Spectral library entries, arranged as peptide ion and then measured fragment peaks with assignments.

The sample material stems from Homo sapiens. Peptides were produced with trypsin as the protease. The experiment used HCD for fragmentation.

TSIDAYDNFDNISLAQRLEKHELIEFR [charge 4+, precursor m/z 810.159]
101.072 11 imm. Q
102.055 11 imm. E
110.072 21 imm. H
116.071 15
120.081 68 imm. F
129.102 52
136.076 100 imm. Y
141.102 14
147.113 18
155.082 12
159.076 17 int. DA-CO
161.092 31 a2
169.097 22
169.134 16
171.076 16 b2-H2O
173.129 29 int. SI-CO
175.119 33 y1
183.149 12
185.093 13
187.071 15 int. DA
189.087 37 b2
197.129 14
201.123 28 int. SI
207.113 18
226.118 11 y3 2+
229.118 29 int. ID
230.077 18 int. DN
243.133 10 int. LE
268.165 21
279.098 14 int. YD
284.161 21 b3-H2O
300.118 10
300.155 16 int. IDA
322.187 51 y2
327.167 11
339.132 11
350.134 10 int. DAY
448.257 10
472.256 13 y7 2+
496.274 10
628.407 16
677.398 21 y5
799.451 11 y12 2+
806.443 19 y6
834.962 26 y13 2+
852.417 15
891.517 17 y14 2+
892.005 20
917.458 10 y22 3+
926.521 11 y15-NH3 2+
927.013 14
935.022 66 y15 2+
943.504 18 y7
991.564 23 y16 2+
1001.475 11
1022.524 17
1048.591 34 y17 2+
1071.591 11 y8
1098.097 10
1106.096 42 y18 2+
1179.643 18 y19 2+
1236.668 17 y20 2+
1237.153 22
1294.180 16 y21 2+
Estimated confidence: 0.99

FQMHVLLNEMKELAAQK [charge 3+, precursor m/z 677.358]
101.071 15 imm. Q
102.055 15 imm. E
104.053 18 imm. M
110.072 33 imm. H
120.081 95 imm. F
129.102 100 y1-H2O
130.086 21 y1-NH3
147.113 35 y1
165.102 40
187.144 9
197.129 9
215.139 33 int. EL-CO
237.135 13 int. HV
240.134 10
243.135 8 int. EL
246.128 11
257.161 10 y2-H2O
258.145 19 y2-NH3
259.108 16 b2-NH3
269.107 21 int. MH
275.172 12 y2
276.134 73 b2
346.208 16 y3
368.175 17 int. MHV
417.244 13 y4
443.226 8
454.193 18
459.757 14 y8 2+
470.249 11
530.330 17 y5
544.234 19 b4
585.646 13 y15 3+
615.307 12 a5
622.333 10
622.659 14
643.299 22 b5
659.372 35 y6
665.675 8
670.364 23
671.684 10 precursor-NH3 3+
672.349 12
694.384 14 y12 2+
701.409 16
743.918 20 y13 2+
744.421 22 y13 2+ iso1
751.374 12
756.388 23 b6
783.450 22
787.472 28 y7
800.483 31
812.450 32 y14 2+
843.432 8
869.467 25 b7
877.967 41 y15 2+
881.381 9
918.515 13 y8
983.518 14 b8
1111.588 15
1112.564 26 b9
1141.646 9
1161.599 11 y10
1243.595 13 b10
1387.751 11 y12
1388.771 9
Estimated confidence: 0.99